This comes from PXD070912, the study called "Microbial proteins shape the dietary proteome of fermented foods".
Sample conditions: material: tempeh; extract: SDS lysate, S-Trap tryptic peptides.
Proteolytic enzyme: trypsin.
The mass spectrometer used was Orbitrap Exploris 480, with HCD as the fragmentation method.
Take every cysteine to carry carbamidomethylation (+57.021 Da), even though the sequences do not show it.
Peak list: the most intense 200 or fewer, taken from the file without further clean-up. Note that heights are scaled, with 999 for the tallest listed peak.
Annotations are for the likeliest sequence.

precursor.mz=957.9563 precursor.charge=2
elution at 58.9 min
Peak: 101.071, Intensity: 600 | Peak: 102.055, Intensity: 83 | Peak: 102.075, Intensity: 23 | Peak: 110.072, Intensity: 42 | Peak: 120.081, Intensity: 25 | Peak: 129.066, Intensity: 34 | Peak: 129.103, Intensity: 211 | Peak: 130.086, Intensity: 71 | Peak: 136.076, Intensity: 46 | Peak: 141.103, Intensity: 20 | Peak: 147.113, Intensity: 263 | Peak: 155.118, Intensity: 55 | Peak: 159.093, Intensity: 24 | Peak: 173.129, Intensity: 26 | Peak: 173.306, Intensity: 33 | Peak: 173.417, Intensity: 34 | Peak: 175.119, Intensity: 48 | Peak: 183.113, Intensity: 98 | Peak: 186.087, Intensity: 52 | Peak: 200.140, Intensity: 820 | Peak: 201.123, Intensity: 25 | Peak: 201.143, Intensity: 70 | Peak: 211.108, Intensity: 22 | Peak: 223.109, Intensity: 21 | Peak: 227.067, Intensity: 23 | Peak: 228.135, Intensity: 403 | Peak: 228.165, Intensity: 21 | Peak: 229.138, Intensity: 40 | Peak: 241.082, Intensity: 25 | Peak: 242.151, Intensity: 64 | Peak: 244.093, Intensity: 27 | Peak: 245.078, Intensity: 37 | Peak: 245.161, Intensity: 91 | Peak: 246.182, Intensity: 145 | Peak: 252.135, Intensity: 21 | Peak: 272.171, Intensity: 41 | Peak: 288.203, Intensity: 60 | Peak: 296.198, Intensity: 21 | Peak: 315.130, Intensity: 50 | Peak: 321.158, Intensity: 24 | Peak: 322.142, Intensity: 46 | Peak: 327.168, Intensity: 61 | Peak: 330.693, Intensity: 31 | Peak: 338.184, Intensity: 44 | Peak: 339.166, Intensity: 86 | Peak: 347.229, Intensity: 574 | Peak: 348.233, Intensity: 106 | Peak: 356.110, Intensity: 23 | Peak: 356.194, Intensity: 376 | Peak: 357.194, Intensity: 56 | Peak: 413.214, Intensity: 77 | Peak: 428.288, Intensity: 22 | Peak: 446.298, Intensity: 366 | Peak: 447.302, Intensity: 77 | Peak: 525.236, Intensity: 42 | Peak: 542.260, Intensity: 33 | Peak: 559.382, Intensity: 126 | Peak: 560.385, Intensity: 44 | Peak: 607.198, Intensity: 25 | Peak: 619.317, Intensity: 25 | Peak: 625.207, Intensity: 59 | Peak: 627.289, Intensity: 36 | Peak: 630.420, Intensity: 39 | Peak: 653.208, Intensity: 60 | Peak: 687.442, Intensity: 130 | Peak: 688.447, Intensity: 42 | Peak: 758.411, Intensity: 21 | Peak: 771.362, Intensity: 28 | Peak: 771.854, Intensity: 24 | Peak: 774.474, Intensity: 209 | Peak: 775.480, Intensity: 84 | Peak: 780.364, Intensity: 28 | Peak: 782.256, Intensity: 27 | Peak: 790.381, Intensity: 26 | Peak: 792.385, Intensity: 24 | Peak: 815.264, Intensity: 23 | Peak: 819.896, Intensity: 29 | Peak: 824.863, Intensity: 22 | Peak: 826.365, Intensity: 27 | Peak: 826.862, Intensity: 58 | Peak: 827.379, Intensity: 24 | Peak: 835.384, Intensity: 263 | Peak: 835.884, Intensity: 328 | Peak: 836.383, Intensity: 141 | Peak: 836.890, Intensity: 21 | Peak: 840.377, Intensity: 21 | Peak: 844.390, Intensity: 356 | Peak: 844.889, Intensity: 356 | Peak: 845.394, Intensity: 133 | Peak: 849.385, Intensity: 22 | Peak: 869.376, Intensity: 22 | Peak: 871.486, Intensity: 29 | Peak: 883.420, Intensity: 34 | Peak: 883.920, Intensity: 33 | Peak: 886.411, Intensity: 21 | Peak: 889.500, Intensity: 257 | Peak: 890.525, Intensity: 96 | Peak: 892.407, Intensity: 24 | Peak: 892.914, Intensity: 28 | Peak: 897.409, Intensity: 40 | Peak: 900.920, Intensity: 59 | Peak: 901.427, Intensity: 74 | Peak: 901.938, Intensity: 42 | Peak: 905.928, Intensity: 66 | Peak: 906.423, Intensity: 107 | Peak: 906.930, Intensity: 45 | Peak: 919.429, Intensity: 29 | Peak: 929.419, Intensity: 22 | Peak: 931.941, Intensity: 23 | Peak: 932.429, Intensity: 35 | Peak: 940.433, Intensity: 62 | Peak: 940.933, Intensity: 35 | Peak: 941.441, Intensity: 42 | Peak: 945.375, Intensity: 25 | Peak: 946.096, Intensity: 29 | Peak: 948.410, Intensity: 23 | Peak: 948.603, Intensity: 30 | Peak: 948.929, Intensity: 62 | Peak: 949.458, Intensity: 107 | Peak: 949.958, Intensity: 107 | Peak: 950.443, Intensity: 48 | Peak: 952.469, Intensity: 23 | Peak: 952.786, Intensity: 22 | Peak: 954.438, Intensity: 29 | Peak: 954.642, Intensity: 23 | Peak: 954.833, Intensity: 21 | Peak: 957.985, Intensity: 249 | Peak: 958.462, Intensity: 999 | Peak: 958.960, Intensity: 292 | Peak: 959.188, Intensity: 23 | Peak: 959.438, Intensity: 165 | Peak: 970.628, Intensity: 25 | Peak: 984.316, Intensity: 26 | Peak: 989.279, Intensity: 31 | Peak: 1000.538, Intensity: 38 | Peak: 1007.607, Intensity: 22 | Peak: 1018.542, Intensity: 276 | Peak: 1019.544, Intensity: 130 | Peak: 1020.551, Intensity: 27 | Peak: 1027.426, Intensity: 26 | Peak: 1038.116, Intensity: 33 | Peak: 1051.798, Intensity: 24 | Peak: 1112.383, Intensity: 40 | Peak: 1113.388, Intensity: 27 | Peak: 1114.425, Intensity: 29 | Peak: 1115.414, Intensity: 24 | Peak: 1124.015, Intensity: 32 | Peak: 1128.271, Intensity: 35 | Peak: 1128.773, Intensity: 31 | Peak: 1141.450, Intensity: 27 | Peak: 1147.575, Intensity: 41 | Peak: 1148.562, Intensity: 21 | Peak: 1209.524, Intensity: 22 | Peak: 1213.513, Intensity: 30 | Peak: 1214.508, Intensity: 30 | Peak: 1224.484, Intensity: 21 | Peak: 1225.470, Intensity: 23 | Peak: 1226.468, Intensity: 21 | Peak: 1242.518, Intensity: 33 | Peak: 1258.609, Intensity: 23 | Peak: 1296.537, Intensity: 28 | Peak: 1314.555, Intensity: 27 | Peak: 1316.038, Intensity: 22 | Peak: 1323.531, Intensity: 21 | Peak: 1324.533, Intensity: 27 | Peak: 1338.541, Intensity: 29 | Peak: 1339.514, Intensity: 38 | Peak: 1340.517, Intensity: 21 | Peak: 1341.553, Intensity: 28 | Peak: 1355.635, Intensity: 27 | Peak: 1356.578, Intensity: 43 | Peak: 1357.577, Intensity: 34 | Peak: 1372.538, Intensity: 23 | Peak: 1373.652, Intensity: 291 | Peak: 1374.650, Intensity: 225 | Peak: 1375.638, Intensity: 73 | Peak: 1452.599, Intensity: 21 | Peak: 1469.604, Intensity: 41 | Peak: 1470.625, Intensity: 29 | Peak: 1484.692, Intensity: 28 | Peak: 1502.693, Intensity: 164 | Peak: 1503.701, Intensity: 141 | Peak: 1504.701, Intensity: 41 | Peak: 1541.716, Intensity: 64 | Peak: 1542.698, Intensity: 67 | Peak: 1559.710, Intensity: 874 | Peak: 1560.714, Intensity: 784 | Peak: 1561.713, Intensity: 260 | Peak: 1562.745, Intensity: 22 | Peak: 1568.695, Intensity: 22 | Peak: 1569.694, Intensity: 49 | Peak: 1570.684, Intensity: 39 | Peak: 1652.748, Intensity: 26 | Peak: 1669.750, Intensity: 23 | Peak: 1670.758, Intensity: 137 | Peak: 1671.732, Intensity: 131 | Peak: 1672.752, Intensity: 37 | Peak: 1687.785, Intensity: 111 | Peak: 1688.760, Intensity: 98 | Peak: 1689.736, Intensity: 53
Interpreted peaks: y1 = 147.113; y2 = 246.182; y3 = 347.229; y4 = 446.298; y5 = 559.382; y6 = 630.420; y7 = 687.442; y8 = 774.474; y9 = 889.500; y10 = 1018.542; y13 = 1373.652; y14 = 1502.693; y15 = 1559.710; y15 2+ = 780.364; y16 2+ = 844.390; b2 = 228.135; b3 = 356.194; b4 = 413.214; b5 = 542.260; b14 = 1469.604; y1-H2O = 129.103; y1-NH3 = 130.086; y4-H2O = 428.288; y9-H2O = 871.486; y10-H2O = 1000.538; y12-H2O = 1258.609; y13-H2O = 1355.635; y16-H2O 2+ = 835.384; b2-NH3 = 211.108; b3-H2O = 338.184; b3-NH3 = 339.166; b5-NH3 = 525.236; a2 = 200.140; internal GA = 129.066; internal VT-CO = 173.129; internal VT-H2O = 183.113; internal QG = 186.087; internal VT = 201.123; internal EN[-17.0265] = 227.067; internal LQ = 242.151; internal ED = 245.078; internal QGE = 315.130; internal EN[-17.0265]E = 356.110; imm(Q) = 101.071; imm(E) = 102.055; imm(Q) 13C = 102.075; a2 13C = 201.143; b2 13C = 229.138; y3 13C = 348.233; b3 13C = 357.194; y4 13C = 447.302; y5 13C = 560.385; y7 13C = 688.447; y8 13C = 775.480; y16-H2O 2+ 13C = 835.884; y16-H2O 2+ 13C2 = 836.383; y16-H2O 2+ 13C3 = 836.890; y16 2+ 13C = 844.889; y16 2+ 13C2 = 845.394; y10 13C = 1019.544; y10 13C2 = 1020.551; y13 13C = 1374.650; y14 13C = 1503.701; y14 13C2 = 1504.701; y15 13C = 1560.714; y15 13C2 = 1561.713
Matches:
#1 NLQGEN[-17.0265]EEEDSGAIVTVK, probability 75%
Observed mass: 1913.898 Da